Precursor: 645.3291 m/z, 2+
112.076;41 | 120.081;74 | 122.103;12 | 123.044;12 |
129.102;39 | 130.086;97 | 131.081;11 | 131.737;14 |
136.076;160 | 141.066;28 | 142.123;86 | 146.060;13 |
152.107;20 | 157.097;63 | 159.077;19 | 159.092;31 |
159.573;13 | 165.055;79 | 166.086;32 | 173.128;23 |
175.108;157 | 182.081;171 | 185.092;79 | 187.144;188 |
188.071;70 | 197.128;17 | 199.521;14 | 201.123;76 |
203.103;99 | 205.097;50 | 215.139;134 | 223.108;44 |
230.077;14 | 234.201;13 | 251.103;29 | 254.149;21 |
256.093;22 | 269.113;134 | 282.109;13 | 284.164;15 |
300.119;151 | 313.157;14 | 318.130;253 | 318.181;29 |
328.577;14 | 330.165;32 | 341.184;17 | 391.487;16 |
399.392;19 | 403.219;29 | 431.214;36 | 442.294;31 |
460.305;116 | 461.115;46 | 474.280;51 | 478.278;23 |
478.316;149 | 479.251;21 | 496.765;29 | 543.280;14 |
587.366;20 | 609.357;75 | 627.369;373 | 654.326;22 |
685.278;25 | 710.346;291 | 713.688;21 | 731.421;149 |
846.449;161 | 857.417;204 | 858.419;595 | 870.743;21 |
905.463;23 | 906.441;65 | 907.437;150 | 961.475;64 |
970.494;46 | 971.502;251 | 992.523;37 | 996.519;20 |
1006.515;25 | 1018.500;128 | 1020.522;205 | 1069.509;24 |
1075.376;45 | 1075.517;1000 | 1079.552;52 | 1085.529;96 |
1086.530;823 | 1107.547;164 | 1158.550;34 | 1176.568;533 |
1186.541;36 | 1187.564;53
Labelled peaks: 1075.517 (y10) | 1176.568 (y11) | 187.144 (a2) | 846.449 (y7) | 731.421 (y6) | 215.139 (b2) | 1018.500 (y9) | 961.475 (y8) | 474.280 (y3) | 205.097 (y1) | 1158.550 (y11-H2O) | 159.092 (imm. W) | 318.181 (y2) | 685.278 (b8-H2O) | 254.149 (b3-H2O) | 587.366 (y4) | 197.128 (b2-H2O) | 543.280 (b11^2) | 230.077 (internal-GGD)
Potential peptides:
1. ITGGDDSGIRLW, confident, 99%
Modified residues: none; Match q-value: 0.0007; Protein's organism: Homo sapiens; Precursor neutral mass: 1288.644 Da; Order not shown by the fragments: S7-G8
Further peaks fit a co-eluting peptide: TTDLFGRDLSY (2+, m/z 644.31): 182.081 (y1) | 203.103 (b2) | 269.113 (y2) | 318.130 (b3) | 431.214 (b4) | 710.346 (y6) | 857.417 (y7) | 970.494 (y8) | 1085.529 (y9)

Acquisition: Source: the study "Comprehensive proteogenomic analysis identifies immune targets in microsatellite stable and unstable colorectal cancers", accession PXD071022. organism=Homo sapiens. Experimental condition: material: primary tumor tissue (colon); clinical group: colorectal adenocarcinoma; extract: HLA class I peptides (W6/32 immunoprecipitation). Sample preparation did not include digestion with a protease. Spectra from Orbitrap Ascend.